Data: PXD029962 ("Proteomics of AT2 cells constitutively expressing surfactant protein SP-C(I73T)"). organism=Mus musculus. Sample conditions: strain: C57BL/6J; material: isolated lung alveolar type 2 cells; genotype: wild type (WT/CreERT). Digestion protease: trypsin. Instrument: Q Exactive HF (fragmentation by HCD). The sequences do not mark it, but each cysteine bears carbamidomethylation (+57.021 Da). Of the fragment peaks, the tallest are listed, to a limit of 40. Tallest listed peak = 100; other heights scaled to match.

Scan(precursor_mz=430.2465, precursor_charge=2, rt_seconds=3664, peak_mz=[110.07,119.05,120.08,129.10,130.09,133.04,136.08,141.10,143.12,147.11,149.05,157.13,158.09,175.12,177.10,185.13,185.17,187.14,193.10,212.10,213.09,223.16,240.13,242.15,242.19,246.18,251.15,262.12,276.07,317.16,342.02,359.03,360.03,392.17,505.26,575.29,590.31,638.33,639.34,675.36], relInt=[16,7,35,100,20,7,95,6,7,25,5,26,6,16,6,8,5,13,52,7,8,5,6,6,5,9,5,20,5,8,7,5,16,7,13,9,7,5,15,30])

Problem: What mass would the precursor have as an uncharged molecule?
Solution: 858.478 Da, calculated as (m/z − 1.00728) × 2.

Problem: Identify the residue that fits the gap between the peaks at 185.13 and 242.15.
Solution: The match is glycine (G): gap 57.02, residue mass 57.02.

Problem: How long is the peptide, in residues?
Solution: Its length is 8 residues.

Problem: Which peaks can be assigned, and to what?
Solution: {"175.12": "y_1", "392.17": "y_3", "505.26": "y_4", "675.36": "y_6", "185.13": "b_2", "242.15": "b_3", "158.09": "y_1-NH3", "157.13": "a_2", "133.04": "imm C(cam)"}

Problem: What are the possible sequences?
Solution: ALGLLCGR
How sure: 99%
Other candidates: none in contention

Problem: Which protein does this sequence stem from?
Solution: NPC intracellular cholesterol transporter 1 (Npc1, O35604), residues 172 to 179.